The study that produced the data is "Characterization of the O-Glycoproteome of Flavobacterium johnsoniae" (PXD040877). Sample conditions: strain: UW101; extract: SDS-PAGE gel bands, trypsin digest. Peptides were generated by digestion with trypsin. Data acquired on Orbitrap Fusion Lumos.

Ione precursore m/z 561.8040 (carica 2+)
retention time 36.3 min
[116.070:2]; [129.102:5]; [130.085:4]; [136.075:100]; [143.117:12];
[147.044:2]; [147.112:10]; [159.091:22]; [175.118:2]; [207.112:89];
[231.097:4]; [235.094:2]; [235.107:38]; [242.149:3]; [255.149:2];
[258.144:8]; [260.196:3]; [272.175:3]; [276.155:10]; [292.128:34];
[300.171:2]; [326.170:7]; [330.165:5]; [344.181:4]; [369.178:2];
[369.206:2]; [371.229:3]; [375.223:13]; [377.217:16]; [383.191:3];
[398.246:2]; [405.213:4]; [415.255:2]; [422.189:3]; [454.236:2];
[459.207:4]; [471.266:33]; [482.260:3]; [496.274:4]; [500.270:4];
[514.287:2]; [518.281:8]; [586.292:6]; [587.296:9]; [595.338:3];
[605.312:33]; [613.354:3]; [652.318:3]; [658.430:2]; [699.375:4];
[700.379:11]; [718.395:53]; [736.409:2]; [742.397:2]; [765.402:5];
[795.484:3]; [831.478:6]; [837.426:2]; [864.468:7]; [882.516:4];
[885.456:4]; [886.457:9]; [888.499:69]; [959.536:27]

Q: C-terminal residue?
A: K = lysine.

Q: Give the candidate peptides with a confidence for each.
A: YAGIISE[+14.0157]VEK (prob. 90%)

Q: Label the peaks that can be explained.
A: y1-H2O (129.102) | y1-NH3 (130.085) | imm. Y (136.075) | y1 (147.112) | a2 (207.112) | int(SE[+14.0157]) (231.097) | b2 (235.107) | int(AGI) (242.149) | y2-H2O (258.144) | y2 (276.155) | b3 (292.128) | int(ISE[+14.0157]-H2O) (326.170) | int(SE[+14.0157]V) (330.165) | int(ISE[+14.0157]) (344.181) | int(GIIS) (371.229) | y3 (375.223) | a4 (377.217) | b4 (405.213) | int(SE[+14.0157]VE) (459.207) | y9-H2O^2+ (471.266) | y4-H2O (500.270) | y4 (518.281) | y5-H2O (587.296) | y5 (605.312) | y6-H2O (700.379) | y6 (718.395) | y7 (831.478) | y8 (888.499) | y9 (959.536)

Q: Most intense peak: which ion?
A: Ion imm. Y is the peak at m/z 136.075: the immonium ion of tyrosine.

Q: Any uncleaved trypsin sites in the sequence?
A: No, none.

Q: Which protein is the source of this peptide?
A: GldM (gldM, A5FIT0), residues 161 to 170.